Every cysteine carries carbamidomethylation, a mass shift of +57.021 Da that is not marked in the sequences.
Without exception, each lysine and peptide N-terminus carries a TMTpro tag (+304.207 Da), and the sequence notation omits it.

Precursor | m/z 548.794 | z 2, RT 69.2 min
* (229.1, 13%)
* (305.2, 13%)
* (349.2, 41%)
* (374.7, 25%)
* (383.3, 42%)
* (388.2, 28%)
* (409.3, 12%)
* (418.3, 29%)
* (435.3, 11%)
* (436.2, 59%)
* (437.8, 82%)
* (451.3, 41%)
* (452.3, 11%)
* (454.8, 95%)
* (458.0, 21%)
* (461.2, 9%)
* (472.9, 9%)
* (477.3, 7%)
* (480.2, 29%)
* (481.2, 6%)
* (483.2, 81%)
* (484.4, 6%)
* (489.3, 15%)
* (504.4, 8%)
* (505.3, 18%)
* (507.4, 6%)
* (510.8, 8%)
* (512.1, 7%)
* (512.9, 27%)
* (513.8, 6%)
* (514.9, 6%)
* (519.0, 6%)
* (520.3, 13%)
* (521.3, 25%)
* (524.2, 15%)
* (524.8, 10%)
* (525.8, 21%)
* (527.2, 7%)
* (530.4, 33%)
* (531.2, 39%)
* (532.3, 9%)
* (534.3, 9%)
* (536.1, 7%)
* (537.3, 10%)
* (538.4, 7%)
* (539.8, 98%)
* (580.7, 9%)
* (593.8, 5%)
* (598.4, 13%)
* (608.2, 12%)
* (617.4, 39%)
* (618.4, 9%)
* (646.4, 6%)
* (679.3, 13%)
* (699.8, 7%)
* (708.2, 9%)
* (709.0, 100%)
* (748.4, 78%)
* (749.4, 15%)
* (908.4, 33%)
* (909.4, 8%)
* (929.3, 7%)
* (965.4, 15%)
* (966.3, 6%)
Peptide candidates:
1. LAQMCGL, firm
Modifications: only the fixed ones; Chemical formula: C40[13C]7H82N10[15N]2O13S2; Monoisotopic mass: 1095.5741 Da; Explained intensity: 31%; Protein match: Clathrin heavy chain 1 (CLTC, Q00610); Location: 1268-1274; Protein's organism: Homo sapiens; Observed mass: 1095.573 Da; Peptide ends: one end was not made by the enzyme
Ions assigned:
349.2 → y3
480.2 → y4
608.2 → y5
679.3 → y6
418.3 → b1
489.3 → b2
617.4 → b3
748.4 → b4
908.4 → b5
965.4 → b6
539.8 → p-H2O^2
481.2 → y4 iso1
618.4 → b3 iso1
749.4 → b4 iso1
909.4 → b5 iso1
966.3 → b6 iso1

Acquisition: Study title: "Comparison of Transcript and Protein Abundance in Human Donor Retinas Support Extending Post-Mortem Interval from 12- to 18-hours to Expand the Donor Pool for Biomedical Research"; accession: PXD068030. In terms of species, the sample is from Homo sapiens. Cleavage enzyme: trypsin. Fragmentation by CID; spectra measured on Orbitrap Eclipse. Expect fragment mass errors of up to 0.5 m/z.